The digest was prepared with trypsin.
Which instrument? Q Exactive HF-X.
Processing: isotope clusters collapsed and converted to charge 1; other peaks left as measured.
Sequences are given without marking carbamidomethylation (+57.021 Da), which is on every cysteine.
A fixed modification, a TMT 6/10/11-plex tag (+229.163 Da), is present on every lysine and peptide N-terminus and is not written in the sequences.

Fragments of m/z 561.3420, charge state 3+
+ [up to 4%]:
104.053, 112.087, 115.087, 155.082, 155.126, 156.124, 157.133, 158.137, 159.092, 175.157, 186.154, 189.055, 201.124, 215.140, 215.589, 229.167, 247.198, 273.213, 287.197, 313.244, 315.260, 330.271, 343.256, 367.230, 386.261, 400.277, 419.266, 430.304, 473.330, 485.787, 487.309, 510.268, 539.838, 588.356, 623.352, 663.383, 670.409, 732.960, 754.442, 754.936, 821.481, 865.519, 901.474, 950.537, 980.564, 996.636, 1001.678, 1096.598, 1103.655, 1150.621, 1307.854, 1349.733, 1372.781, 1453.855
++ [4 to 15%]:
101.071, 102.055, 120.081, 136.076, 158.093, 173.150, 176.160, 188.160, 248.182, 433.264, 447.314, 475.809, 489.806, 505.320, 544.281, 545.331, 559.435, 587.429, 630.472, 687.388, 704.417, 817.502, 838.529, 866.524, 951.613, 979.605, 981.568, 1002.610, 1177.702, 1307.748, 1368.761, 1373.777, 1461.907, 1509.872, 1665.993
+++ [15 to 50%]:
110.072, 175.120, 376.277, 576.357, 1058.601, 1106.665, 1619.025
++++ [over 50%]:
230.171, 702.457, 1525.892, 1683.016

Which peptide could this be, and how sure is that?
KDYLQAEK
Confidence in the match: very strong

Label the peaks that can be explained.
{"702.46": "b2", "230.17": "intact tag", "376.28": "y1", "1106.67": "b5", "576.36": "y3", "505.32": "y2", "704.42": "y4", "433.26": "b3^2+", "136.08": "imm Y", "559.44": "a1", "1177.70": "b6", "102.06": "imm E", "101.07": "imm Q", "587.43": "b1", "489.81": "b4^2+", "817.50": "y5", "687.39": "y4-NH3", "487.31": "y2-H2O", "980.56": "y6", "865.52": "b3"}

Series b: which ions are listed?
b1, b2, b3, b4, b5 and b6.

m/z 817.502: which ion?
Identity of m/z 817.502: y5 - the last 5 residues (LQAEK), charge 1+.

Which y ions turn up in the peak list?
y1, y2, y3, y4, y5 and y6.